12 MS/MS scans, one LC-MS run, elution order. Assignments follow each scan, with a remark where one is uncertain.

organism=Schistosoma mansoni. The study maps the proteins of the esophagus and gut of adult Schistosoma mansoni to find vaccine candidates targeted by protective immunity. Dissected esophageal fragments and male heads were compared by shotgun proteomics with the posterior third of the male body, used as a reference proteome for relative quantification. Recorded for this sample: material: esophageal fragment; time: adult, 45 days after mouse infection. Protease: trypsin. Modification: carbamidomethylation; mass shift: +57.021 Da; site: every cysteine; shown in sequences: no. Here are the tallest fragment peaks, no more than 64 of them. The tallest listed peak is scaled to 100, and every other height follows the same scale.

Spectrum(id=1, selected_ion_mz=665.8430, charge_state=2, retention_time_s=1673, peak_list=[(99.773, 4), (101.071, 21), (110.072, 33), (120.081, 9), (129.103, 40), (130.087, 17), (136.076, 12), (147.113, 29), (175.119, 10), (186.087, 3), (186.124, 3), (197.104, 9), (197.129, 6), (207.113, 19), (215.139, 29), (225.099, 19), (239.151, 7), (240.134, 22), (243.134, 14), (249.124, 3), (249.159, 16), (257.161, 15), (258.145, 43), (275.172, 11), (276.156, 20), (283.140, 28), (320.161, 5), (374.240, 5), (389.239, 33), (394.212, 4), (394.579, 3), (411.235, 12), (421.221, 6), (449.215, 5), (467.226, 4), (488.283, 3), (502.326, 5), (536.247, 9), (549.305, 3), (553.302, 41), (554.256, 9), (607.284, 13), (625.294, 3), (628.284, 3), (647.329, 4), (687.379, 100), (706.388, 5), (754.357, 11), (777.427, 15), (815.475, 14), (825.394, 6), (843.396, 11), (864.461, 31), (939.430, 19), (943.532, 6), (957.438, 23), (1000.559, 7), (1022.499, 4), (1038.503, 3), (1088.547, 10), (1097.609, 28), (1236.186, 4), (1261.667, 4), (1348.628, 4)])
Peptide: EISHSAFANVQK
P(correct): 0.99
Alternatives: none found
Matched intensity: 52%
Peak identities:
| m/z | ion |
|---|---|
| 101.071 | Q immonium |
| 110.072 | H immonium |
| 120.081 | F immonium |
| 129.103 | y(1)-H2O |
| 130.087 | y(1)-NH3 |
| 147.113 | y(1) |
| 186.087 | AN internal |
| 197.104 | SH-CO internal |
| 215.139 | a(2) |
| 225.099 | SH internal |
| 243.134 | b(2) |
| 257.161 | y(2)-H2O |
| 258.145 | y(2)-NH3 |
| 275.172 | y(2) |
| 374.240 | y(3) |
| 449.215 | b(4)-H2O |
| 467.226 | b(4) |
| 488.283 | y(4) |
| 536.247 | b(5)-H2O |
| 554.256 | b(5) |
| 607.284 | b(6)-H2O |
| 625.294 | b(6) |
| 706.388 | y(6) |
| 754.357 | b(7)-H2O |
| 777.427 | y(7) |
| 825.394 | b(8)-H2O |
| 843.396 | b(8) |
| 864.461 | y(8) |
| 939.430 | b(9)-H2O |
| 957.438 | b(9) |
| 1038.503 | b(10)-H2O |
| 1088.547 | y(10) |

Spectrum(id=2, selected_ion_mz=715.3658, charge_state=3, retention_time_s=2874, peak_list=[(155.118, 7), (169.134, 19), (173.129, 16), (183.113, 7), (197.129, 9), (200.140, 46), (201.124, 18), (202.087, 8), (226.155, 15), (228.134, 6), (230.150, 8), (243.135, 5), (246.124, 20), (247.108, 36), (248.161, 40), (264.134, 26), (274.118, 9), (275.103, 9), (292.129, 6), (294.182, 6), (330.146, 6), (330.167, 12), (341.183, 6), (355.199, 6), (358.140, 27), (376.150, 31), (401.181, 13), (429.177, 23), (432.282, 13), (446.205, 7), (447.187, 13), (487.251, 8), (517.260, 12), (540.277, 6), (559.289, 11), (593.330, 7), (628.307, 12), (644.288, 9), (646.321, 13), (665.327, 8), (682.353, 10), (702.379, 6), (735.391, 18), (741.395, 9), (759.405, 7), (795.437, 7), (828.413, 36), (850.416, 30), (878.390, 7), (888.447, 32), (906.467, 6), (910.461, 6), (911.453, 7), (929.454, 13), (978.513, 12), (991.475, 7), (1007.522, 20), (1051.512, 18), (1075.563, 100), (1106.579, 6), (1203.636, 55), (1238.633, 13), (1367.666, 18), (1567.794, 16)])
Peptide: QYTALSIEYPKDTSDAITK
P(correct): 0.99
Alternatives: none found
Matched intensity: 54%
Peak identities:
| m/z | ion |
|---|---|
| 173.129 | LS-CO internal |
| 183.113 | LS-H2O internal |
| 201.124 | LS internal |
| 226.155 | PK internal |
| 230.150 | y(2)-H2O |
| 243.135 | IE internal |
| 248.161 | y(2) |
| 264.134 | a(2) |
| 274.118 | b(2)-H2O |
| 275.103 | b(2)-NH3 |
| 292.129 | b(2) |
| 330.167 | SIE internal |
| 341.183 | PKD internal |
| 376.150 | b(3)-NH3 |
| 432.282 | y(4) |
| 446.205 | b(4)-H2O |
| 447.187 | b(4)-NH3 |
| 559.289 | b(5)-H2O |
| 644.288 | PKDTSD internal |
| 646.321 | b(6)-H2O |
| 735.391 | y(7) |
| 759.405 | b(7)-H2O |
| 850.416 | y(8) |
| 888.447 | b(8)-H2O |
| 906.467 | b(8) |
| 978.513 | y(9) |
| 1051.512 | b(9)-H2O |
| 1075.563 | y(10) |
| 1238.633 | y(11) |
| 1367.666 | y(12) |
| 1567.794 | y(14) |

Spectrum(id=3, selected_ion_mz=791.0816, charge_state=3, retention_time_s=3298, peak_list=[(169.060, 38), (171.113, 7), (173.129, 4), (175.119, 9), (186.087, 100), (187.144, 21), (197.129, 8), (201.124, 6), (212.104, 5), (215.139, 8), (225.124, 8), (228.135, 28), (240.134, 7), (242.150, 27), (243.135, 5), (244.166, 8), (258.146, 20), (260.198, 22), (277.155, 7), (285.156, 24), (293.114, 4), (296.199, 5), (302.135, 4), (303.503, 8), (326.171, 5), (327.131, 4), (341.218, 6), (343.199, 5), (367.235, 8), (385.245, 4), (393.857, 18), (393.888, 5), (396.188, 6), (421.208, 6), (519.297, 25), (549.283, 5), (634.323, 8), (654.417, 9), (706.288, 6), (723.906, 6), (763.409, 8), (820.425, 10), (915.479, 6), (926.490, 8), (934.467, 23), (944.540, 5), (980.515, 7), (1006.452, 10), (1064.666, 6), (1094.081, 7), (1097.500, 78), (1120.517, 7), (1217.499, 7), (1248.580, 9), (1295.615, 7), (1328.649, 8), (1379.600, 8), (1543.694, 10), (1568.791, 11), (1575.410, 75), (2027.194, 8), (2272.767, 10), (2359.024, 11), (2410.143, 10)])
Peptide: GQVQIVGLREEEVNSVDCVLK
P(correct): 0.90
Alternatives: none found
Matched intensity: 31%
Peak identities:
| m/z | ion |
|---|---|
| 169.060 | b(2)-NH3 |
| 186.087 | b(2) |
| 260.198 | y(2) |
| 285.156 | b(3) |
| 302.135 | SVD internal |
| 341.218 | VQI internal |
| 396.188 | b(4)-NH3 |
| 519.297 | y(4) |
| 634.323 | y(5) |
| 820.425 | y(7) |
| 934.467 | y(8) |

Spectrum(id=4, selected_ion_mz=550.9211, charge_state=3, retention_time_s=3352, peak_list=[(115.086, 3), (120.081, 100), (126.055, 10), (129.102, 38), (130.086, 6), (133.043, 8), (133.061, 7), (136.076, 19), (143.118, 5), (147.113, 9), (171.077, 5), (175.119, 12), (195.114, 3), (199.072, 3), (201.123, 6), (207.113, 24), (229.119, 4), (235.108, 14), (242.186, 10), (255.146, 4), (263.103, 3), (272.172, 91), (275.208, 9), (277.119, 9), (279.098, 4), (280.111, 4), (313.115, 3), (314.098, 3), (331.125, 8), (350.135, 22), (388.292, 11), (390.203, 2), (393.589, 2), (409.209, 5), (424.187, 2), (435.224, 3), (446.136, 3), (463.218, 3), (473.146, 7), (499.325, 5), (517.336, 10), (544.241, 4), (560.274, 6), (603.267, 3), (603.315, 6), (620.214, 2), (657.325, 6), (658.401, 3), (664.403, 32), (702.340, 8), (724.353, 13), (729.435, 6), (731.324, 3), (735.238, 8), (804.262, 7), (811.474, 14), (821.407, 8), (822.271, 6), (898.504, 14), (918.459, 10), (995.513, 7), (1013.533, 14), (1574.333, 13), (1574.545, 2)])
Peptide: QSDCFDSFFELKK
P(correct): 0.99
Alternatives: none found
Matched intensity: 46%
Peak identities:
| m/z | ion |
|---|---|
| 120.081 | F immonium |
| 129.102 | y(1)-H2O |
| 130.086 | y(1)-NH3 |
| 133.043 | C(cam) immonium |
| 147.113 | y(1) |
| 199.072 | b(2)-NH3 |
| 275.208 | y(2) |
| 313.115 | b(3)-H2O |
| 314.098 | b(3)-NH3 |
| 331.125 | b(3) |
| 388.292 | y(3) |
| 390.203 | FEL internal |
| 424.187 | FFE internal |
| 473.146 | b(4)-H2O |
| 499.325 | y(4)-H2O |
| 517.336 | y(4) |
| 620.214 | b(5)-H2O |
| 664.403 | y(5) |
| 735.238 | b(6)-H2O |
| 811.474 | y(6) |
| 822.271 | b(7)-H2O |
| 898.504 | y(7) |
| 995.513 | y(8)-H2O |
| 1013.533 | y(8) |
Likely co-fragmented peptide: AYDIPPPPVDISDPR (3+), giving y(1) 175.119, b(2) 235.108, y(2) 272.172, b(3) 350.135, b(4) 463.218, b(5) 560.274, b(6) 657.325, y(6) 702.340

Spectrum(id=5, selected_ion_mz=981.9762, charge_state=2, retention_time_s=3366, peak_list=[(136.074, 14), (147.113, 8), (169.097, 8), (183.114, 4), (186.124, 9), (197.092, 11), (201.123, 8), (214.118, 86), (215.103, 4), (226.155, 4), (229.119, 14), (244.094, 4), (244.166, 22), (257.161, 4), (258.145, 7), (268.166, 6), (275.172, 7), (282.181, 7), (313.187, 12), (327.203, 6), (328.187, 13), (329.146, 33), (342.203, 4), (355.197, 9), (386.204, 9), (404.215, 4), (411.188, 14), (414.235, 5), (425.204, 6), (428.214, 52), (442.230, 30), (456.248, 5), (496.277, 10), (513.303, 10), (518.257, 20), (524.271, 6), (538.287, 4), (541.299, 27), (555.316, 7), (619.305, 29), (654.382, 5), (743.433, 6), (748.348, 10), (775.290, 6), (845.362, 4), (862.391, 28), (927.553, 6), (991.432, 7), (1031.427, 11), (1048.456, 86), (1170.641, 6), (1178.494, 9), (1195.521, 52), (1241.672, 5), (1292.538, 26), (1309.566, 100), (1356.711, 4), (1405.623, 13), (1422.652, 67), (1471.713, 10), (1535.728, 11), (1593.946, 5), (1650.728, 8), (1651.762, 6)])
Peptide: VNVDIINFGENETNEQK
P(correct): 0.99
Alternatives: none found
Matched intensity: 81%
Peak identities:
| m/z | ion |
|---|---|
| 147.113 | y(1) |
| 186.124 | a(2) |
| 197.092 | b(2)-NH3 |
| 214.118 | b(2) |
| 215.103 | VD internal |
| 244.094 | EN internal |
| 257.161 | y(2)-H2O |
| 258.145 | y(2)-NH3 |
| 275.172 | y(2) |
| 313.187 | b(3) |
| 328.187 | VDI internal |
| 329.146 | NVD internal |
| 342.203 | DII internal |
| 386.204 | y(3)-H2O |
| 404.215 | y(3) |
| 411.188 | b(4)-NH3 |
| 428.214 | b(4) |
| 442.230 | NVDI internal |
| 456.248 | DIIN internal |
| 513.303 | a(5) |
| 518.257 | y(4) |
| 524.271 | b(5)-NH3 |
| 541.299 | b(5) |
| 619.305 | y(5) |
| 654.382 | b(6) |
| 748.348 | y(6) |
| 845.362 | y(7)-NH3 |
| 862.391 | y(7) |
| 991.432 | y(8) |
| 1031.427 | y(9)-NH3 |
| 1048.456 | y(9) |
| 1178.494 | y(10)-NH3 |
| 1195.521 | y(10) |
| 1292.538 | y(11)-NH3 |
| 1309.566 | y(11) |
| 1405.623 | y(12)-NH3 |
| 1422.652 | y(12) |
| 1535.728 | y(13) |
Likely co-fragmented peptide: LDYTDDANEAIKEIEPK (2+), giving b(2) 229.119, y(2) 244.166, y(6) 743.433, y(8) 927.553, y(10) 1170.641, y(11) 1241.672

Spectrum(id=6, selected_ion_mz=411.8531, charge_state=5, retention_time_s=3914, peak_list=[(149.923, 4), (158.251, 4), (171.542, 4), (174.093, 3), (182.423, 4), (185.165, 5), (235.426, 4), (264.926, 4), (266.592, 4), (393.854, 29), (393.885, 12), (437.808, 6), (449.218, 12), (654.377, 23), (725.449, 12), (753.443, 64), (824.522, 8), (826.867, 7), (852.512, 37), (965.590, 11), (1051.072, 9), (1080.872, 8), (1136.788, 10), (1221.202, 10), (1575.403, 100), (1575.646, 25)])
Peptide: LMRPGVVVLVLAGRYAGRK
P(correct): 0.60
Alternatives: none found
Peak identities:
| m/z | ion |
|---|---|
| 654.377 | b(6) |
| 725.449 | a(7) |
| 753.443 | b(7) |
| 824.522 | a(8) |
| 852.512 | b(8) |
| 965.590 | b(9) |

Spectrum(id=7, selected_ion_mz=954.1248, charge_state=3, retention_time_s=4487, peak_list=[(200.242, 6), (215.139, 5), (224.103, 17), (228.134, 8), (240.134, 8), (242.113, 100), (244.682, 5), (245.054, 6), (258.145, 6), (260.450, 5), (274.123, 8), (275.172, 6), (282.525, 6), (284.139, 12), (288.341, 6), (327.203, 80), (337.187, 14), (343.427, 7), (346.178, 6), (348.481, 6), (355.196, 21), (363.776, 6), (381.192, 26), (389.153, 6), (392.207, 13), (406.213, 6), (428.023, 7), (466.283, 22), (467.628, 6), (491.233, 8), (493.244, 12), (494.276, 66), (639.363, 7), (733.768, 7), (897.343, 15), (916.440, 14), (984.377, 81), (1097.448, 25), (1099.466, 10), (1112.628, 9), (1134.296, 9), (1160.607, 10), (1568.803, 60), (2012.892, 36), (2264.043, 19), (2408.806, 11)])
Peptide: SPGLPPWIPKFDADELLSECDSMQK
P(correct): 0.90
Alternatives: none found
Matched intensity: 63%
Peak identities:
| m/z | ion |
|---|---|
| 224.103 | b(3)-H2O |
| 242.113 | b(3) |
| 258.145 | y(2)-NH3 |
| 275.172 | y(2) |
| 284.139 | PW internal |
| 327.203 | a(4) |
| 337.187 | b(4)-H2O |
| 355.196 | b(4) |
| 381.192 | PPW internal |
| 406.213 | y(3) |
| 493.244 | y(4) |
| 494.276 | LPPW internal |
| 897.343 | y(7) |
| 984.377 | y(8) |
| 1097.448 | y(9) |
| 2012.892 | y(17) |

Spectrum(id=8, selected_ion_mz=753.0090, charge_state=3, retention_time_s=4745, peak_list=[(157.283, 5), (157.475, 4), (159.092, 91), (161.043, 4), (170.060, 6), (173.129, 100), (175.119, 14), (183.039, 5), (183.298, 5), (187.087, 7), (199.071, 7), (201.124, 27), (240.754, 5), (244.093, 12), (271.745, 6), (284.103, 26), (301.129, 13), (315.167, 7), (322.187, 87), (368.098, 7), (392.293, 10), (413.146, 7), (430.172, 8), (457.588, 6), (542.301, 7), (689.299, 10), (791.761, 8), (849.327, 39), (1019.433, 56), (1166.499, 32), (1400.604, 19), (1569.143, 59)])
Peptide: TVWNEVQSFFGICHDDFR
P(correct): 0.90
Alternatives: none found
Matched intensity: 74%
Peak identities:
| m/z | ion |
|---|---|
| 159.092 | W immonium |
| 173.129 | a(2) |
| 175.119 | y(1) |
| 201.124 | b(2) |
| 244.093 | NE internal |
| 301.129 | WN internal |
| 315.167 | VQS internal |
| 322.187 | y(2) |
| 430.172 | WNE internal |
| 689.299 | y(5) |
| 849.327 | y(6) |
| 1019.433 | y(8) |
| 1166.499 | y(9) |
| 1400.604 | y(11) |

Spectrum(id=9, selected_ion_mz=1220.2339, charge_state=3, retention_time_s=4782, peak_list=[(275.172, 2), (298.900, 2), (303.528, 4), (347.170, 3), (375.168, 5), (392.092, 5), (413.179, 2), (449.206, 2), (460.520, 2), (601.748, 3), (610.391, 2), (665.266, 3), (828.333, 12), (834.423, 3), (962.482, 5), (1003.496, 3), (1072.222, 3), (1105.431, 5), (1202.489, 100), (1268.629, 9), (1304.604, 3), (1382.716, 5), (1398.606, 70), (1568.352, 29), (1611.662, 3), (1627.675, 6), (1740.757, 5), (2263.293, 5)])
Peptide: AVGISPWEGAQTALYCTLINDPVPGGYYSNCER
P(correct): 0.90
Alternatives: none found
Matched intensity: 74%
Peak identities:
| m/z | ion |
|---|---|
| 375.168 | CTL internal |
| 413.179 | PWE internal |
| 601.748 | y(10)++ |
| 665.266 | y(5) |
| 828.333 | y(6) |
| 1105.431 | y(9) |
| 1202.489 | y(10) |
| 1268.629 | b(13) |
| 1398.606 | y(12) |
| 1627.675 | y(14) |
| 1740.757 | y(15) |

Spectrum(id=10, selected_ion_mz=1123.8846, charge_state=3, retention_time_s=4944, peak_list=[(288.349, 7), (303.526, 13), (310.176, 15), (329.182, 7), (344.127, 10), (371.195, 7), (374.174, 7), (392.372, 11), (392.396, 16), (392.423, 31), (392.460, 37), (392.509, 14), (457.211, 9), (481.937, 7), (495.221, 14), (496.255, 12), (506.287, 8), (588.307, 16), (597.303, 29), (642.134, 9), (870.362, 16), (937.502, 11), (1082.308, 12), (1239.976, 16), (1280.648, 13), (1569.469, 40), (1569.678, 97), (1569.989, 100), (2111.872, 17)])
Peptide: IIMETIFDSGLPPDANPYDTNQLQVTWYK
P(correct): 0.60
Alternatives: none found
Peak identities:
| m/z | ion |
|---|---|
| 310.176 | y(2) |
| 496.255 | y(3) |
| 588.307 | b(5) |
| 597.303 | y(4) |

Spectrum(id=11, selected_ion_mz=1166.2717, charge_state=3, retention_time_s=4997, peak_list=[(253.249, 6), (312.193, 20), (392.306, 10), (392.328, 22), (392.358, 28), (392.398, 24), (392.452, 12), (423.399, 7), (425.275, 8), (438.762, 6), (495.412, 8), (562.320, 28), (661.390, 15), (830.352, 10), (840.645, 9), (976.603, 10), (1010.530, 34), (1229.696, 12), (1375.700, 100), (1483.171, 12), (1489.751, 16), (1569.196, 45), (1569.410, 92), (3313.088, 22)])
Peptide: TPILPSHLLEQEFQNLFNPDTSNSIVTQSVK
P(correct): 0.60
Alternatives: none found
Peak identities:
| m/z | ion |
|---|---|
| 312.193 | b(3) |
| 425.275 | b(4) |
| 562.320 | y(5) |
| 661.390 | y(6) |
| 1229.696 | b(11) |
| 1375.700 | y(13) |
| 1489.751 | y(14) |

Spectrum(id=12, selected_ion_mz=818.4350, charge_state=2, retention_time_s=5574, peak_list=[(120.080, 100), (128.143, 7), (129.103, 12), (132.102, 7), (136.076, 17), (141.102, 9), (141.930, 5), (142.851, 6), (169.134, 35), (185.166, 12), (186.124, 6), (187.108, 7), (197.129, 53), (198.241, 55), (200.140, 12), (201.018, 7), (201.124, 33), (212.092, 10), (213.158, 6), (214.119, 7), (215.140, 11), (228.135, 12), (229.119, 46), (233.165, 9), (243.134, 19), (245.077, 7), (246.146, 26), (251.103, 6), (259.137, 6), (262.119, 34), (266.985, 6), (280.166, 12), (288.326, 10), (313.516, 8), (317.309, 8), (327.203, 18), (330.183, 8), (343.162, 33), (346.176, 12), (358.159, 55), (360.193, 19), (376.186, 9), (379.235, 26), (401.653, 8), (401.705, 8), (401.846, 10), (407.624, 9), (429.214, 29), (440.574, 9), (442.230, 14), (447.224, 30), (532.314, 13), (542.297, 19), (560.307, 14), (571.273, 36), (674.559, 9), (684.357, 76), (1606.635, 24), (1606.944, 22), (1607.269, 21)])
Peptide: LEDLNVPVYSLFNI
P(correct): 0.90
Alternatives: none found
Matched intensity: 44%
Peak identities:
| m/z | ion |
|---|---|
| 120.080 | F immonium |
| 132.102 | y(1) |
| 136.076 | Y immonium |
| 215.140 | a(2) |
| 228.135 | y(2)-H2O |
| 229.119 | y(2)-NH3 |
| 243.134 | b(2) |
| 246.146 | y(2) |
| 327.203 | LNV internal |
| 343.162 | DLN internal |
| 358.159 | b(3) |
| 360.193 | PVY internal |
| 376.186 | y(3)-NH3 |
| 442.230 | DLNV internal |
| 447.224 | PVYS internal |
| 560.307 | PVYSL internal |
| 684.357 | b(6) |